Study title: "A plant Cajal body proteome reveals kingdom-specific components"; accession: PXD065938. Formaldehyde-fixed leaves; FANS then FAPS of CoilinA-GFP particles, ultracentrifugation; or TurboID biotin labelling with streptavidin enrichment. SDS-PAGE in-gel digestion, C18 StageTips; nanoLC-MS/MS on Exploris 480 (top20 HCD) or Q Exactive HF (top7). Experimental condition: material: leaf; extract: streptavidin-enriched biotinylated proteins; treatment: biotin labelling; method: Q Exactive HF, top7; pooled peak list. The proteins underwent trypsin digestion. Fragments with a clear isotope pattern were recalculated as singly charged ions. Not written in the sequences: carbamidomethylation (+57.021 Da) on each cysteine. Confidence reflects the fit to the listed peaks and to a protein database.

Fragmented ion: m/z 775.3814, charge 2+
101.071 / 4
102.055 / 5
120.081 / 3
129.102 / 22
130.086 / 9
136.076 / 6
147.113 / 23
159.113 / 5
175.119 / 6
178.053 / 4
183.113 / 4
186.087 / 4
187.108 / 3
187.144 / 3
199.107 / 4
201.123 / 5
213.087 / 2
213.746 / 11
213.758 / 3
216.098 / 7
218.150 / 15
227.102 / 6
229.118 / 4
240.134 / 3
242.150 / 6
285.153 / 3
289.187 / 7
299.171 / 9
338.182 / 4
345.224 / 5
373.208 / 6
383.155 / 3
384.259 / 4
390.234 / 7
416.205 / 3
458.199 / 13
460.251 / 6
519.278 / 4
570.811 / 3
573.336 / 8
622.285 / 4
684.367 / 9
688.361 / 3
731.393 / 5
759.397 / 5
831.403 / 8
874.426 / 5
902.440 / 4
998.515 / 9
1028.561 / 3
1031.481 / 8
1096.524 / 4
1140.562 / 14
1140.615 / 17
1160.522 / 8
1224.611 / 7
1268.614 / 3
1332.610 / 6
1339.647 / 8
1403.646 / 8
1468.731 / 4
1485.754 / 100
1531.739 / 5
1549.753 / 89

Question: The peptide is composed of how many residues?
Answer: It contains 14 residues.

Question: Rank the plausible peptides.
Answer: RGEDLLM[Oxidation]AEETAAK - confident

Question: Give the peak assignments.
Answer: 102.06 -> imm(E); 129.10 -> y(1)-H2O; 130.09 -> y(1)-NH3; 147.11 -> y(1); 201.12 -> y(2)-NH3; 218.15 -> y(2); 289.19 -> y(3); 373.21 -> y(4)-NH3; 390.23 -> y(4); 416.21 -> b(7)++; 458.20 -> b(4); 519.28 -> y(5); 622.29 -> b(11)-H2O++; 684.37 -> b(6); 831.40 -> b(7); 902.44 -> b(8); 1028.56 -> y(10)-CH4SO; 1031.48 -> b(9); 1096.52 -> b(10)-CH4SO; 1160.52 -> b(10); 1268.61 -> b(12)-CH4SO; 1332.61 -> b(12); 1339.65 -> b(13)-CH4SO; 1403.65 -> b(13); 1549.75 -> precursor

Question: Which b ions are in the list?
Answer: b4, b6, b7, b8, b9, b10, b12 and b13.

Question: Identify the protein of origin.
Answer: Remorin-like (LOC104221604, A0A1U7W1A6, Nicotiana sylvestris), residues 149 to 162.